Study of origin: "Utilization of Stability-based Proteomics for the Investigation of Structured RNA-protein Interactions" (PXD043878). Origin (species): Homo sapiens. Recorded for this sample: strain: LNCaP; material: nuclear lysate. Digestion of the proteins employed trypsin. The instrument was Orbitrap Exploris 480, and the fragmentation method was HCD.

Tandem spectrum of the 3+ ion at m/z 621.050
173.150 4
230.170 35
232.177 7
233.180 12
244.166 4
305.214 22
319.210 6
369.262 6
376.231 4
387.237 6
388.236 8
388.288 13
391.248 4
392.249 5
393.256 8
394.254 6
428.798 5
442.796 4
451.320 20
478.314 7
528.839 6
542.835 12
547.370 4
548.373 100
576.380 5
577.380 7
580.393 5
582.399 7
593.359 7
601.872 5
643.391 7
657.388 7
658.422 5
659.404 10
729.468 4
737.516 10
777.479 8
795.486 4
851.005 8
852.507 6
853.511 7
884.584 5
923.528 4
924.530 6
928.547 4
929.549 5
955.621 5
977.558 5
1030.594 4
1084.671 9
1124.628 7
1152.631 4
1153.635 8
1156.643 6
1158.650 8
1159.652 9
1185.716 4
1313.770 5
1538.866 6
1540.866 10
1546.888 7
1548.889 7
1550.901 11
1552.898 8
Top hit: [TMTpro]-K[TMTpro]FAETQPK[TMTpro]
Assignment confidence: 99%
Other contenders: nothing close
PTMs: a TMTpro tag on the N-terminus, a TMTpro tag on K1 and a TMTpro tag on K8 | Intensity explained: 45% | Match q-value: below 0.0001 | Observed mass: 1860.128 Da | Residues whose order the peaks leave open: none
Fragment assignments: tag ion = 305.21, b1++ = 369.26, b2++ = 442.80, y1 = 451.32, b3++ = 478.31, b4++ = 542.84, y2 = 548.37, b5++ = 593.36, b6++ = 657.39, y3-H2O = 658.42, y3-NH3 = 659.40, b1 = 737.52, y4 = 777.48, b2 = 884.58, b3 = 955.62, y6 = 977.56, b4 = 1084.67, y7 = 1124.63, b5 = 1185.72, b6 = 1313.77